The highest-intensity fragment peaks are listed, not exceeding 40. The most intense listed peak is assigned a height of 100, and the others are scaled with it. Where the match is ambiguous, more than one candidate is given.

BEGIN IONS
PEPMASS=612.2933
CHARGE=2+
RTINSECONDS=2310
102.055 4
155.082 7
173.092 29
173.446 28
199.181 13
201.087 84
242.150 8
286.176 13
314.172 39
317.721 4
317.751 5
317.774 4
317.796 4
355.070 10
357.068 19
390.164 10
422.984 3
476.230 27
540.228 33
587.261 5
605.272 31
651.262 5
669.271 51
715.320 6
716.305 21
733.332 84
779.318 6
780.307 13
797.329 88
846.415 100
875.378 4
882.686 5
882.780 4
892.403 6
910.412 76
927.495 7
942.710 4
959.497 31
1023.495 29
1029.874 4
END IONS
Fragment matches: 102.055 = imm. E; 173.092 = a2; 201.087 = b2; 242.150 = internal-LQ; 286.176 = a3; 314.172 = b3; 390.164 = y6-18^2+; 476.230 = y4-64; 540.228 = y4; 605.272 = y5-64; 651.262 = y5-18; 669.271 = y5; 733.332 = y6-64; 779.318 = y6-18; 780.307 = y6-17; 797.329 = y6; 846.415 = y7-64; 892.403 = y7-18; 910.412 = y7; 927.495 = b8; 959.497 = y8-64; 1023.495 = y8
Proposed peptide: AEILQESRM[+15.9949]M
P(correct): 0.75
Competing matches: AEILQESRMM[+15.9949] - 0.25
Source protein: Tubulin-specific chaperone A (TBCA, O75347)
Protein positions: 54-63

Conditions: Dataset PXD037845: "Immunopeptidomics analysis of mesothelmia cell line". The origin of the sample is Homo sapiens. Prep note: protease digestion skipped. MS instrument: Orbitrap Fusion.